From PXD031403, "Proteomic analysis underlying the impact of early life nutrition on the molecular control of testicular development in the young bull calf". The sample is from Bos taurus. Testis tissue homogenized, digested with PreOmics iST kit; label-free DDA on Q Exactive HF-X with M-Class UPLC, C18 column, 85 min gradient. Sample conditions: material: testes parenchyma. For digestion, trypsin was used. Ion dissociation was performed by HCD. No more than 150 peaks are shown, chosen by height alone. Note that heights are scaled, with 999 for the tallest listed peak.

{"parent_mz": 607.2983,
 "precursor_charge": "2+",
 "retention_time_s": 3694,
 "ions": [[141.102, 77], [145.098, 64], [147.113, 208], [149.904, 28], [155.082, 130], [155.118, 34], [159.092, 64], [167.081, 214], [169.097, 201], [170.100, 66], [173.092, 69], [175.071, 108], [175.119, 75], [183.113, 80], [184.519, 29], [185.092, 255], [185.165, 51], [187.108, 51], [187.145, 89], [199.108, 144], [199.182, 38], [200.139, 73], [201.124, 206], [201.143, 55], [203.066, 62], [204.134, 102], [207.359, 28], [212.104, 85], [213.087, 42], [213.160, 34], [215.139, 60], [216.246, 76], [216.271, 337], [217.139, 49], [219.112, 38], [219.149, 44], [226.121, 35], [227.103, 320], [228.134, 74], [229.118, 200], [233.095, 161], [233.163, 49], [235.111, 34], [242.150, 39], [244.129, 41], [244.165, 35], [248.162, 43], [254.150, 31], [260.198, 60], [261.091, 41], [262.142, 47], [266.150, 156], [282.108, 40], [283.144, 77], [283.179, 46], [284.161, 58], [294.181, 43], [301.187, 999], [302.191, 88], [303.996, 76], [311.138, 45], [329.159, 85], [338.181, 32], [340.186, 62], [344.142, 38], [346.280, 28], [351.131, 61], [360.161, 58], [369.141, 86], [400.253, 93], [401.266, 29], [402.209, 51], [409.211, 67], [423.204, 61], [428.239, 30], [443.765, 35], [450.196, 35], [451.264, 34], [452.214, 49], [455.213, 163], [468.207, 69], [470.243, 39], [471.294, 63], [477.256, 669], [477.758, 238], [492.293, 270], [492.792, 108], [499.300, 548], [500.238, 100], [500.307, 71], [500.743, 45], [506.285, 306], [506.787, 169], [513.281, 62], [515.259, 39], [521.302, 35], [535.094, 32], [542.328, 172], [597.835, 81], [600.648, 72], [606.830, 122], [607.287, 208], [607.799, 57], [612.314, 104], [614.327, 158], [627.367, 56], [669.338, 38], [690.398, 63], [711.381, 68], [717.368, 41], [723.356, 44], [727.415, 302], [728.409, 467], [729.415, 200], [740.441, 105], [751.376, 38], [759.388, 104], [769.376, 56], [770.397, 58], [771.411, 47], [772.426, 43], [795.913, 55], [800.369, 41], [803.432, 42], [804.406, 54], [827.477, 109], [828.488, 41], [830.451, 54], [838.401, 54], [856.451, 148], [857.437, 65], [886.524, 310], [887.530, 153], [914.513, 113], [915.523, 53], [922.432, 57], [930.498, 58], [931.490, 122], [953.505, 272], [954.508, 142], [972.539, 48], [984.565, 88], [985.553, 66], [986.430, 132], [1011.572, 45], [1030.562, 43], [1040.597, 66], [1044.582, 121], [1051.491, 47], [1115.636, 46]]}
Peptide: EMPELDPNLR
Confidence: confident, 99%
Mass error: +1.0 ppm; Intensity explained: 18%; Bonds covered: 6 of 9; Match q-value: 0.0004; Source protein: S1 RNA-binding domain-containing protein 1 (SRBD1, G3N3X2); Residues: 657-666; Organism: Bos taurus; Observed mass: 1212.582 Da; Residues the ladder does not order: E1-M2, P7-L9
Peak labels: 477.256 (y8(2+)), 499.300 (y4), 727.415 (y6), 953.505 (y8), 477.758 (y8(2+) 13C), 233.095 (a2), 614.327 (y5), 856.451 (y7), 954.508 (y8 13C), 175.119 (y1), 500.307 (y4 13C), 261.091 (b2)
Probable second peptide in the scan: DSPSVWAAVPGK (2+), giving 147.113 (y1), 203.066 (b2), 204.134 (y2), 301.187 (y3), 400.253 (y4), 471.294 (y5), 542.328 (y6), 728.409 (y7), 827.477 (y8), 914.513 (y9)